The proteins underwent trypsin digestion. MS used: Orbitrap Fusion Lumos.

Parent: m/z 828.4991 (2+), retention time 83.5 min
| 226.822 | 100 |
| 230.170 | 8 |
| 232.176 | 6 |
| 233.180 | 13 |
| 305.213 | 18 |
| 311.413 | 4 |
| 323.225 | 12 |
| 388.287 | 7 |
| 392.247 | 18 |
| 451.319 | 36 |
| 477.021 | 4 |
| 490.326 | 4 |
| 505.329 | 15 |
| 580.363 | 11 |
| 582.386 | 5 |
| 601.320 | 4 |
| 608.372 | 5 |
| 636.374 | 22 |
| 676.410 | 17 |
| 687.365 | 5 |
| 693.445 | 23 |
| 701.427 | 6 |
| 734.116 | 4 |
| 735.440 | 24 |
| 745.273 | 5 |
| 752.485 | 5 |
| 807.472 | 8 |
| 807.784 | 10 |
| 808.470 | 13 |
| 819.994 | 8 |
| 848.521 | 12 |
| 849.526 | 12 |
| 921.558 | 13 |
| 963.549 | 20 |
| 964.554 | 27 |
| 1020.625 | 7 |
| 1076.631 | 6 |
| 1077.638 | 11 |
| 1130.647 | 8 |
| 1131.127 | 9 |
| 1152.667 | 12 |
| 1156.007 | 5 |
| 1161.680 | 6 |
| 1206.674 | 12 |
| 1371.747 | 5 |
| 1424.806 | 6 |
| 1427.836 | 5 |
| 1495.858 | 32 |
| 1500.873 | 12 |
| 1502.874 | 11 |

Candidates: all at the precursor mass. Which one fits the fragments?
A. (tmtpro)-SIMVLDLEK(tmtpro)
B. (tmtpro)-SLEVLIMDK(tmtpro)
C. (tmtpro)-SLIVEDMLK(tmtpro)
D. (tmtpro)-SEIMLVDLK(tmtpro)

Candidate A, (tmtpro)-SIMVLDLEK(tmtpro).

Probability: 0.99
Matched peaks: 305.21 tag ion; 392.25 b(1); 451.32 y(1); 505.33 b(2); 580.36 y(2); 608.37 a(3); 636.37 b(3); 693.45 y(3); 735.44 b(4); 808.47 y(4); 819.99 precursor-NH3^2; 848.52 b(5); 849.53 b(5) iso1; 921.56 y(5); 963.55 b(6); 1020.63 y(6); 1076.63 b(7)